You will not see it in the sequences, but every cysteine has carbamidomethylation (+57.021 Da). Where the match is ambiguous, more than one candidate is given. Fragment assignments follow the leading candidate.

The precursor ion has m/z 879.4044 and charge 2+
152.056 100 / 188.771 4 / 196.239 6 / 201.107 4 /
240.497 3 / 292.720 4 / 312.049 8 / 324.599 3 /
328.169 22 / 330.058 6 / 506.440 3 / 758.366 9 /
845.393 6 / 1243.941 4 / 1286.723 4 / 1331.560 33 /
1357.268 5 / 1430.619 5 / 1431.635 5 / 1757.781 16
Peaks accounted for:
201.107 a2
328.169 b3
758.366 y6
845.393 y7
1331.560 y11
1430.619 y12
1757.781 prec
Sequence: MPVVDENQSPEEVER - fairly high
Modified residues: none | Molecular formula: C72H116N20O29S | Calculated mass: 1756.7938 Da | Bonds covered: 4 of 14 | Protein's organism: Caenorhabditis elegans | Neutral mass: 1756.794 Da | Order not fixed by the main ion series: M1-V3, D5-Q8, P10-R15

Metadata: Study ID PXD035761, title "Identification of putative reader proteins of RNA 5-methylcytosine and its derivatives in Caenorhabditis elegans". Species: Caenorhabditis elegans. Sample conditions: material: whole worm lysate, RNA bait pulldown; time: gravid adult; medium: NGM plates with E. coli HB101. Cleaved with trypsin. Data were collected on Q Exactive. Fragment m/z values are singly charged equivalents where a charge could be assigned, and as recorded otherwise.